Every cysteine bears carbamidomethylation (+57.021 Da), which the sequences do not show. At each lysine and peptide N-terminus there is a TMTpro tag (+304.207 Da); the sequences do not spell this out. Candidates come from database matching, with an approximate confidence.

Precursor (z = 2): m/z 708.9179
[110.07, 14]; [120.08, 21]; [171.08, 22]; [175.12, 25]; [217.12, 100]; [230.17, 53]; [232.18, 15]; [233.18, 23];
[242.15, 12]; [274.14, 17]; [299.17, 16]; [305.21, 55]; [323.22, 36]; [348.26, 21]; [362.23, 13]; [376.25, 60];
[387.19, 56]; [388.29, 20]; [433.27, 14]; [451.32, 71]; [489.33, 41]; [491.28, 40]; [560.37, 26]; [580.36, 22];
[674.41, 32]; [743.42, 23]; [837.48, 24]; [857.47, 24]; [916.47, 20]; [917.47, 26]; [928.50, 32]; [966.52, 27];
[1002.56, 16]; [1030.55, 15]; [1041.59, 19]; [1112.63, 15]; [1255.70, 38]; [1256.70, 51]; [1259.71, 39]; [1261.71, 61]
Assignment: AIANYEK
Conf.: confident
Also possible: n/a
Modifications: only the fixed ones
Molecular formula: C52[13C]14H107N11[15N]4O18
Calculated mass: 1415.8270 Da
Mass error: -4.0 ppm
Intensity explained: 39%
Cleavages seen: 6 of 6
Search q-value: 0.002
Measured neutral mass: 1415.821 Da
Labelled peaks:
ion	m/z
internal IAN	299.17
tag ion	305.21
a1	348.26
b1	376.25
y1	451.32
b2	489.33
b3	560.37
y2	580.36
b4	674.41
y3	743.42
b5	837.48
y4	857.47
y5	928.50
b6	966.52
y6	1041.59

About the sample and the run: Sample origin: Homo sapiens. For digestion, trypsin was used. Setup: Orbitrap Exploris 480, HCD.